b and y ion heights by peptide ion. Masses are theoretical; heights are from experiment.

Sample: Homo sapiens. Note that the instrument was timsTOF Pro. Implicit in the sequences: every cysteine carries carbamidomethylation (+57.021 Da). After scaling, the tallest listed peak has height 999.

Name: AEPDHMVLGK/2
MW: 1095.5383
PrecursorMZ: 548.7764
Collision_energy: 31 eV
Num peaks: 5
547.327 489 y5
681.266 431 b6
684.386 532 y6
799.413 525 y7
896.466 999 y8

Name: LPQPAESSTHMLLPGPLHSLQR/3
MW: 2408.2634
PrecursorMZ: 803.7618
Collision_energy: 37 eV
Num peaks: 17
339.203 479 b3
502.785 680 y9²⁺
503.294 999 y4
524.757 633 b10²⁺
590.277 834 b11²⁺
640.353 544 y5
646.819 485 b12²⁺
703.361 591 b13²⁺
723.367 514 b7
753.437 148 y6
843.959 733 y15²⁺
850.489 544 y7
907.511 414 y8
1004.564 343 y9
1036.041 360 y19²⁺
1100.071 319 y20²⁺
1117.648 313 y10

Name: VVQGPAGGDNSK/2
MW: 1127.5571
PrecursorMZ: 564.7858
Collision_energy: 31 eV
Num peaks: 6
384.224 953 b4
577.258 494 y6
648.295 896 y7
745.348 976 y8
802.369 964 y9
930.428 999 y10

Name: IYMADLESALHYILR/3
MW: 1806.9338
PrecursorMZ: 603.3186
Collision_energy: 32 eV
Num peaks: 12
486.785 686 y8²⁺
564.350 633 y4
665.362 706 y11²⁺
700.880 999 y12²⁺
701.409 633 y5
766.401 913 y13²⁺
814.493 340 y6
885.531 546 y7
972.562 639 y8
1101.605 593 y9
1214.689 320 y10
1400.753 460 y12

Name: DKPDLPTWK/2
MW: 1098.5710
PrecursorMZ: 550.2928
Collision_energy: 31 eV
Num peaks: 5
434.240 540 y3
531.293 786 y4
644.377 410 y5
759.404 934 y6
856.456 999 y7

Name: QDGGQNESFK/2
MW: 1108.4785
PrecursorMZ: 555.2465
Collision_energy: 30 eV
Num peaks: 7
381.213 864 y3
624.299 819 y5
752.357 831 y6
809.379 618 y7
816.312 999 b8
866.400 135 y8
981.427 651 y9

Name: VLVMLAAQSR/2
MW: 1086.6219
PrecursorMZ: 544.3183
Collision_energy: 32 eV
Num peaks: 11
213.160 284 b2
312.228 577 b3
443.269 439 b4
461.247 330 y4
532.284 999 y5
645.368 195 y6
776.408 580 y7
826.486 139 b8
875.477 409 y8
913.518 274 b9
988.561 208 y9

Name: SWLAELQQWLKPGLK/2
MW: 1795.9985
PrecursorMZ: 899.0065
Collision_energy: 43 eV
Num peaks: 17
260.197 791 y2
274.119 821 b2
387.203 999 b3
414.271 460 y4
542.366 405 y5
587.282 429 b5
655.450 779 y6
700.366 729 b6
828.425 245 b7
841.529 435 y7
956.484 545 b8
969.588 300 y8
1097.647 772 y9
1142.563 533 b9
1210.731 588 y10
1255.647 55 b10
1410.810 533 y12